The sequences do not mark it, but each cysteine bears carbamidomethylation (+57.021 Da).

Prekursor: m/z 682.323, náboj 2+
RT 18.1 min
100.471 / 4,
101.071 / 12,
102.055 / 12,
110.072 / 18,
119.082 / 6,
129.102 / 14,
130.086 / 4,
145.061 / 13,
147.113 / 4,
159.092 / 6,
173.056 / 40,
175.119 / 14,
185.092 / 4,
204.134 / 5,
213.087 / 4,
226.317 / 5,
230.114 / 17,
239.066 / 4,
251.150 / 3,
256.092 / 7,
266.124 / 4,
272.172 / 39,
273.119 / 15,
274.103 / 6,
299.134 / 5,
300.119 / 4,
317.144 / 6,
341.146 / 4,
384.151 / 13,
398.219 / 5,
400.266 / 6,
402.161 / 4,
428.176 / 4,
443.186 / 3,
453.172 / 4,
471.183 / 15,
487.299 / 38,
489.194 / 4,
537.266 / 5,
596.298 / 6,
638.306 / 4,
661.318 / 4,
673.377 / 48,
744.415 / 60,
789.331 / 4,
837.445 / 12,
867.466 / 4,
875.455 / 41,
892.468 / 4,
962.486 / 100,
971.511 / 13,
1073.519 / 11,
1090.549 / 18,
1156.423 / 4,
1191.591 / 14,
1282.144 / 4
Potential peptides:
* (carb)-ETQSMAWSKPR	90%
Modified residues: carbamylation on the N-terminus
Molecular formula: C57H90N18O19S
Calculated monoisotopic mass: 1362.6350 Da
Protein match: Mitochondrial import inner membrane translocase subunit Tim23 (Timm23, Q9WTQ8)
Position in protein: 102-112
Residues the ladder does not order: none
Matched peaks: 962.49 [y8+]; 744.42 [y6+]; 673.38 [y5+]; 875.46 [y7+]; 173.06 [b1+]; 272.17 [y2+]; 487.30 [y4+]; 1090.55 [y9+]; 230.11 [int. TQ]; 471.18 [b4-H2O+]; 1191.59 [y10+]; 175.12 [y1+]; 145.06 [a1+]; 384.15 [b3-H2O+]; 102.06 [imm. E]; 101.07 [imm. Q]; 1073.52 [y9-NH3+]; 256.09 [b2-H2O+]; 400.27 [y3+]; 274.10 [b2+]; 317.14 [int. TQS]; 596.30 [y10++]; 159.09 [imm. W]; 299.13 [int. TQS-H2O]; 537.27 [y9-NH3++]; 402.16 [b3+]; 489.19 [b4+]

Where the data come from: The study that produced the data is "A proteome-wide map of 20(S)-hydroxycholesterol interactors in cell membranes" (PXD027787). Species sampled: Mus musculus. Experimental condition: strain: NIH3T3; material: cell lysate; extract: biotinylated 20(S)-hydroxycholesterol probe pulldown. Proteins were subjected to digestion with trypsin. Fragmentation method: HCD.